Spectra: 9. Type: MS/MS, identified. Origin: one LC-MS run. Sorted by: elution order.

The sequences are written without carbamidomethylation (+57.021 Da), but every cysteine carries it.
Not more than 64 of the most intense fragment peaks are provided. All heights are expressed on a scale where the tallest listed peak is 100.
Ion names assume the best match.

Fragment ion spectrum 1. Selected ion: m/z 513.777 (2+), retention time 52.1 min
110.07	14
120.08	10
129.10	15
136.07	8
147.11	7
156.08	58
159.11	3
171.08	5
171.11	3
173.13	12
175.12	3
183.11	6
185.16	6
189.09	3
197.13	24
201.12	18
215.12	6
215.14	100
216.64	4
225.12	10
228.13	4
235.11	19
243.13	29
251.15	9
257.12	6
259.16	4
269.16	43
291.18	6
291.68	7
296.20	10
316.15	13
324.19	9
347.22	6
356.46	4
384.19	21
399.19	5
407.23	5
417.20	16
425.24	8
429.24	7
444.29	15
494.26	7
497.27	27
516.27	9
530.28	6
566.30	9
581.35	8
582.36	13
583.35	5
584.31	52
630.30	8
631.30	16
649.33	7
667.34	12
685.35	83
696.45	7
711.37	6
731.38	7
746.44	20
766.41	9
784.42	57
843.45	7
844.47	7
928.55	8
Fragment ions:
156.08  y1
269.16  y2
384.19  y3
497.27  y4
584.31  y5
685.35  y6
784.42  y7
243.13  b2
530.28  b5
251.15  y2-H2O
566.30  y5-H2O
667.34  y6-H2O
766.41  y7-H2O
225.12  b2-H2O
324.19  b3-H2O
425.24  b4-H2O
215.14  a2
171.08  internal TS-H2O
173.13  internal VT-CO
183.11  internal VT-H2O
189.09  internal TS
201.12  internal VT
316.15  internal SLD
417.20  internal TSLD
429.24  internal SLDL
110.07  immonium H
Best match: EIVTSLDLH [confident, 99%]
Theoretical neutral mass: 1025.5393 Da | Cleavages seen: 7 of 8 | Measured neutral mass: 1025.539 Da | Order not shown by the fragments: E1-I2

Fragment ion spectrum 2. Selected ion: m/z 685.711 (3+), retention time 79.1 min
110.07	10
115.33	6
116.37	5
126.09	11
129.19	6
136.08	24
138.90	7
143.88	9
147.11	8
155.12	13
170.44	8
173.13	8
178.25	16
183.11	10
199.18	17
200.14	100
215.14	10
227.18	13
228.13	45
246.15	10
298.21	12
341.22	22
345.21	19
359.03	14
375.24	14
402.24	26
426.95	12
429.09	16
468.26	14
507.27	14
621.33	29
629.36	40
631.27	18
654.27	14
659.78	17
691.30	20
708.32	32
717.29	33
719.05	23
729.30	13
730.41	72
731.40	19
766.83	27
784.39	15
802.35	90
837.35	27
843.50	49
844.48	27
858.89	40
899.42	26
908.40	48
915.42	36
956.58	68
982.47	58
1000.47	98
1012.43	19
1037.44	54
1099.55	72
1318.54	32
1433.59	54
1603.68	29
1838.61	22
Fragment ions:
147.11  y1
345.21  y3
402.24  y4
629.36  y7
730.41  y8
843.50  y9
956.58  y10
621.33  b5
784.39  b6
899.42  b7
1000.47  b8
1099.55  b9
982.47  b8-H2O
228.13  internal GGL
110.07  immonium H
126.09  immonium K(ac)-NH3
136.08  immonium Y
Best match: HALEK(+42.01)YDTVILTGGLGPTK [probable, 90%]
Theoretical neutral mass: 2054.1048 Da | Cleavages seen: 11 of 18 | Measured neutral mass: 2054.111 Da | Order not shown by the fragments: H1-K5, G13-L15, P17-T18

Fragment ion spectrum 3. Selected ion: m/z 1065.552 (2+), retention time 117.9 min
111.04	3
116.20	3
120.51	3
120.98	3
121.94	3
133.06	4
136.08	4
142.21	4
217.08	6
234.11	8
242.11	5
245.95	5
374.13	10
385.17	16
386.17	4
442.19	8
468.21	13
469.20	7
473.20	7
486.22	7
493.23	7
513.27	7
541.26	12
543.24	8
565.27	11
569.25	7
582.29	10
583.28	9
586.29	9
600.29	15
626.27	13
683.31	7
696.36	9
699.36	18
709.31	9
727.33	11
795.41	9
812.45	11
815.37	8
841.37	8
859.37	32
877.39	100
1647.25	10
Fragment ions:
133.06  y1
234.11  y2
493.23  y5
877.39  y9
473.20  b5
586.29  b6
699.36  b7
812.45  b8
217.08  y2-NH3
859.37  y9-H2O
569.25  b6-NH3
795.41  b8-NH3
374.13  internal SNGD
385.17  internal PTGE
486.22  internal PTGET
543.24  internal PTGETG
Best match: VSNGDLIIITAGVPTGETGTTN [probable, 90%]
Theoretical neutral mass: 2129.0852 Da | Cleavages seen: 8 of 21 | Measured neutral mass: 2129.089 Da | Order not shown by the fragments: V1-D5, I9-V13, P14-E17, T18-T20

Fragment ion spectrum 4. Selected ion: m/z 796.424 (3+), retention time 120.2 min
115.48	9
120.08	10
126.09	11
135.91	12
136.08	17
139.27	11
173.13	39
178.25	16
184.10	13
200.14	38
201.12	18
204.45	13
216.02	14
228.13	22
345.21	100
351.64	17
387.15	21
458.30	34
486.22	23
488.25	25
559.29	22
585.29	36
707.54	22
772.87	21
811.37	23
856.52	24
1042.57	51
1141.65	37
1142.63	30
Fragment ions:
345.21  y3
458.30  y4
856.52  y8
1042.57  y10
1141.65  y11
228.13  b2
488.25  b4
559.29  b5
200.14  a2
173.13  internal SI-CO
201.12  internal SI
387.15  internal DAEA
Best match: NILM(+15.99)ASEQAASIVDAEAVVIPTK picked at isotope +1 [probable, 90%]
Theoretical neutral mass: 2385.2461 Da | Cleavages seen: 8 of 22 | Measured neutral mass: 2386.250 Da (M+1 peak) | Order not shown by the fragments: N1-I2, L3-M4, S6-I12, D14-A15, E16-V19, P21-K23

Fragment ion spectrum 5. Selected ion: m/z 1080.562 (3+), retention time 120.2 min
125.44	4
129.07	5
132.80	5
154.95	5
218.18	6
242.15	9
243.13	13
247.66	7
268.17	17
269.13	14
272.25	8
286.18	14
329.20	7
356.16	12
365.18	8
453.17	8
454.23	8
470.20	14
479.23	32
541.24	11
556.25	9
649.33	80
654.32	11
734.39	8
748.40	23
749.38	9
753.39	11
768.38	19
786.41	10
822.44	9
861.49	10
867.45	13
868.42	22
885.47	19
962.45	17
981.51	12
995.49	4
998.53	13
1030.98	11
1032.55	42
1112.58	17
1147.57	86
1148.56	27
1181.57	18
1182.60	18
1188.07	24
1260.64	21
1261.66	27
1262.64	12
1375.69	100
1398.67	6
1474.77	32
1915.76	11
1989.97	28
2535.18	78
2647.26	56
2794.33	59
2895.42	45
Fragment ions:
365.18  y3
479.23  y4
649.33  y6
748.40  y7
861.49  y8
1032.55  y10
1147.57  y11
1375.69  y13
1474.77  y14
286.18  b3
885.47  b9
268.17  b3-H2O
867.45  b9-H2O
129.07  internal GA
242.15  internal LQ
269.13  internal NPG
356.16  internal PGNS
470.20  internal PGNSGG
Best match: VSVLQTDAAINPGNSGGALVDIN(+0.98)GNLVGINSMK [probable, 90%]
Theoretical neutral mass: 3238.6504 Da | Cleavages seen: 11 of 32 | Measured neutral mass: 3238.664 Da | Order not shown by the fragments: V1-V3, L4-A9, I10-L19, D21-I22, G24-N25, G28-I29, S31-K33

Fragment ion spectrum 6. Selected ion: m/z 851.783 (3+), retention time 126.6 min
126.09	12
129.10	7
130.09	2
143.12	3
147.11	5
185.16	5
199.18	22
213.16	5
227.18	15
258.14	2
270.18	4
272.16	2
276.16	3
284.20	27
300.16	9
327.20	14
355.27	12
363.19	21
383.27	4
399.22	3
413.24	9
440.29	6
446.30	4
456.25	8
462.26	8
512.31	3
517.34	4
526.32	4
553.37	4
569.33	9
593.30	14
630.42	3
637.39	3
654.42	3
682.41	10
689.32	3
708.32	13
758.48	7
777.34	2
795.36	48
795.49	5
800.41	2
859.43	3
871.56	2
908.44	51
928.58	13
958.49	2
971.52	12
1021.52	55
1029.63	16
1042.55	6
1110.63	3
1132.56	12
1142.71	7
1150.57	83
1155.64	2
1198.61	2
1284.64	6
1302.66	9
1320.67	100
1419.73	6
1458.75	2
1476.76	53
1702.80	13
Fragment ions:
147.11  y1
446.30  y4
517.34  y5
630.42  y6
758.48  y7
871.56  y8
928.58  y9
1029.63  y10
1142.71  y11
213.16  b2
129.10  y1-H2O
130.09  y1-NH3
185.16  a2
Best match: IVMMDYNTTGDGLLTGIQLASVIK [probable, 90%]
Theoretical neutral mass: 2552.3230 Da | Cleavages seen: 10 of 23 | Measured neutral mass: 2552.327 Da | Order not shown by the fragments: I1-V2, M3-L13, S21-I23

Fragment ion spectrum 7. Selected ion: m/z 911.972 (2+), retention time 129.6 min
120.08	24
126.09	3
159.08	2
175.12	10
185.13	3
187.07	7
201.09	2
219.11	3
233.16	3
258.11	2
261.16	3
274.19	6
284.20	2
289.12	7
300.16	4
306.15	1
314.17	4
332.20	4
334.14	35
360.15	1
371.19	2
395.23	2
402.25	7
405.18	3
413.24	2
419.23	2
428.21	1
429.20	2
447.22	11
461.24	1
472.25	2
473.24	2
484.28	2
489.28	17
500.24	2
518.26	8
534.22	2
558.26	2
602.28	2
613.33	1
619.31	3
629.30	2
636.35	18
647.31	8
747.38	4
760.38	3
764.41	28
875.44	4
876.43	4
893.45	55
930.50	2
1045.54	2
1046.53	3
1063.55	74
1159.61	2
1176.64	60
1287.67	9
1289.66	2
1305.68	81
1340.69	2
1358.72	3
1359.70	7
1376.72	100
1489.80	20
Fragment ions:
175.12  y1
274.19  y2
402.25  y3
489.28  y4
636.35  y5
764.41  y6
893.45  y7
1063.55  y8
1176.64  y9
1305.68  y10
1376.72  y11
1489.80  y12
187.07  b2
334.14  b3
447.22  b4
518.26  b5
647.31  b6
760.38  b7
930.50  b8
472.25  y4-NH3
747.38  y6-NH3
875.44  y7-H2O
1045.54  y8-H2O
1046.53  y8-NH3
1159.61  y9-NH3
1287.67  y10-H2O
1359.70  y11-NH3
629.30  b6-H2O
159.08  a2
306.15  a3
419.23  a4
619.31  a6
185.13  internal LA
201.09  internal AE
219.11  internal AF
233.16  internal FL-CO
258.11  internal EQ
261.16  internal FL
284.20  internal LK(+42.01)
300.16  internal K(+42.01)E
314.17  internal LAE
332.20  internal AFL
395.23  internal ELK(+42.01)-H2O
405.18  internal EQF
413.24  internal ELK(+42.01)
428.21  internal K(+42.01)EQ
461.24  internal FLAE
484.28  internal AELK(+42.01)
120.08  immonium F
126.09  immonium K(ac)-NH3
Best match: DAFLAELK(+42.01)EQFSQVR [probable, 90%]
Theoretical neutral mass: 1821.9261 Da | Cleavages seen: 13 of 14 | Measured neutral mass: 1821.929 Da | Order not shown by the fragments: D1-A2

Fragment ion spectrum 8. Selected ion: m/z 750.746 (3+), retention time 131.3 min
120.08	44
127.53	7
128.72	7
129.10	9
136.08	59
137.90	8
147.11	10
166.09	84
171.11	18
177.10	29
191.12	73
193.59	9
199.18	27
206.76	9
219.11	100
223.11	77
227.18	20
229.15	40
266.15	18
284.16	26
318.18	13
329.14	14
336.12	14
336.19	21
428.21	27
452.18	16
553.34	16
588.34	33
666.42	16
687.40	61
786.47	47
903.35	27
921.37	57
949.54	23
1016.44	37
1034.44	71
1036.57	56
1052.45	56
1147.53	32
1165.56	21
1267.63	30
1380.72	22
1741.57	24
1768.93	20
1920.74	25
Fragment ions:
147.11  y1
588.34  y5
687.40  y6
786.47  y7
949.54  y8
1036.57  y9
1267.63  y11
1380.72  y12
219.11  b2
318.18  b3
129.10  y1-H2O
191.12  a2
284.16  internal VPS
329.14  internal VND
428.21  internal VVND
553.34  internal PSVVGL
120.08  immonium F
136.08  immonium Y
Best match: AFVPSVVGLICASYVVNDVLK [confident, 99%]
Theoretical neutral mass: 2249.2130 Da | Cleavages seen: 10 of 20 | Measured neutral mass: 2249.216 Da | Order not shown by the fragments: A1-F2, P4-L9, C11-A12, N17-L20

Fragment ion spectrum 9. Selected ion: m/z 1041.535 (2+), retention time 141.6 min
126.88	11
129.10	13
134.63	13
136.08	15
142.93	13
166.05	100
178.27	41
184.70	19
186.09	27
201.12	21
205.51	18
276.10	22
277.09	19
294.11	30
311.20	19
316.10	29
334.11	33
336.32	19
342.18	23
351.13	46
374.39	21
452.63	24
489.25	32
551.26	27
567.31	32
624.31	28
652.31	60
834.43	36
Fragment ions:
166.05  y1
294.11  y2
351.13  y3
551.26  y5
201.12  b2
276.10  y2-H2O
277.09  y2-NH3
334.11  y3-NH3
834.43  b7-H2O
186.09  internal GQ
342.18  internal PPF
489.25  internal PPFF
567.31  internal PLNEL
652.31  internal PPFFY
136.08  immonium Y
Best match: SLPPFFYPLNELISIGQM(+15.99) [probable, 90%]
Theoretical neutral mass: 2081.0544 Da | Cleavages seen: 5 of 17 | Measured neutral mass: 2081.055 Da | Order not shown by the fragments: S1-L2, P3-I13, S14-I15

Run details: The sample was taken from Staphylococcus aureus. Proteolysis was carried out with trypsin. The peptides were measured on Orbitrap Fusion Lumos.